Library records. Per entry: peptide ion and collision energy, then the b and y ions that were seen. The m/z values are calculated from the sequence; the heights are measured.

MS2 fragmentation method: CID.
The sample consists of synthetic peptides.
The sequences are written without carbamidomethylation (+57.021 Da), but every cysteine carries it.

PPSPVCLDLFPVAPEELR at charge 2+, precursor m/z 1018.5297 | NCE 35
'288.203' '0.02' (y2) / '379.198' '0.01' (b4) /
'417.246' '0.04' (y3) / '478.266' '0.05' (b5) /
'529.287' '0.01' (y9++) / '546.288' '0.01' (y4) /
'638.297' '0.03' (b6) / '643.341' '0.28' (y5) /
'643.343' '0.28' (y11++) / '714.378' '0.17' (y6) /
'751.381' '0.10' (b7) / '813.446' '0.03' (y7) /
'829.435' '0.01' (y14++) / '866.408' '0.45' (b8) /
'877.961' '0.03' (y15++) / '910.499' '1.00' (y8) /
'921.477' '0.03' (y16++) / '970.003' '0.03' (y17++) /
'979.492' '0.07' (b9) / '1057.568' '0.34' (y9) /
'1126.560' '0.17' (b10) / '1170.652' '0.52' (y10) /
'1223.613' '0.01' (b11) / '1285.679' '0.21' (y11) /
'1322.681' '0.06' (b12) / '1393.718' '0.10' (b13) /
'1398.763' '0.09' (y12) / '1558.793' '0.14' (y13) /
'1619.814' '0.01' (b15) / '1657.862' '0.01' (y14) /
'1748.856' '0.03' (b16) / '1754.915' '0.13' (y15) /
'1841.947' '0.04' (y16) / '1861.940' '0.02' (b17) /
'1938.999' '0.01' (y17)

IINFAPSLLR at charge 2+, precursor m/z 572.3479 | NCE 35
'175.119' '0.01' (y1) / '227.175' '0.16' (b2) /
'288.203' '0.02' (y2) / '293.190' '0.01' (y5++) /
'328.708' '0.01' (y6++) / '341.218' '0.15' (b3) /
'401.287' '0.01' (y3) / '402.242' '0.01' (y7++) /
'459.264' '0.15' (y8++) / '488.287' '0.20' (b4) /
'488.319' '0.20' (y4) / '515.806' '0.05' (y9++) /
'559.324' '0.46' (b5) / '585.372' '1.00' (y5) /
'656.377' '0.53' (b6) / '656.409' '0.53' (y6) /
'743.409' '0.01' (b7) / '803.477' '0.26' (y7) /
'856.493' '0.01' (b8) / '917.520' '0.84' (y8) /
'969.577' '0.01' (b9) / '1030.604' '0.01' (y9)

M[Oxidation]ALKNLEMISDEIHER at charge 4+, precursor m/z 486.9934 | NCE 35
'175.119' '0.03' (y1) / '185.440' '0.06' (y4+++) /
'219.080' '0.04' (b2) / '221.114' '0.03' (y3++) /
'228.454' '0.02' (y5+++) / '266.796' '0.01' (y6+++) /
'277.656' '0.08' (y4++) / '304.162' '0.04' (y2) /
'332.164' '0.05' (b3) / '333.502' '0.07' (y8+++) /
'342.177' '0.05' (y5++) / '344.197' '0.05' (b6++) /
'377.182' '0.19' (y9+++) / '399.691' '0.16' (y6++) /
'408.718' '0.37' (b7++) / '420.196' '0.03' (y10+++) /
'441.220' '0.11' (y3) / '443.207' '0.70' (y7++) /
'457.891' '0.04' (y11+++) / '460.259' '0.06' (b4) /
'474.238' '0.10' (b8++) / '495.905' '0.01' (y12+++) /
'499.749' '0.27' (y8++) / '530.780' '0.05' (b9++) /
'538.603' '0.10' (y13+++) / '554.305' '0.04' (y4) /
'565.269' '1.00' (y9++) / '574.296' '0.07' (b10++) /
'574.302' '0.07' (b5) / '576.298' '0.44' (y14+++) /
'590.952' '0.02' (b15+++) / '599.977' '0.22' (y15+++) /
'629.790' '0.14' (y10++) / '631.810' '0.04' (b11++) /
'683.347' '0.02' (y5) / '686.332' '0.05' (y11++) /
'687.386' '0.10' (b6) / '696.331' '0.02' (b12++) /
'743.354' '0.03' (y12++) / '798.374' '0.03' (y6) /
'807.401' '0.01' (y13++) / '816.428' '0.10' (b7) /
'821.402' '0.01' (b14++) / '863.943' '0.01' (y14++) /
'885.406' '0.06' (y7) / '899.462' '0.01' (y15++) /
'947.469' '0.04' (b8) / '998.490' '0.01' (y8) /
'1060.553' '0.01' (b9) / '1129.531' '0.01' (y9) /
'1147.585' '0.01' (b10)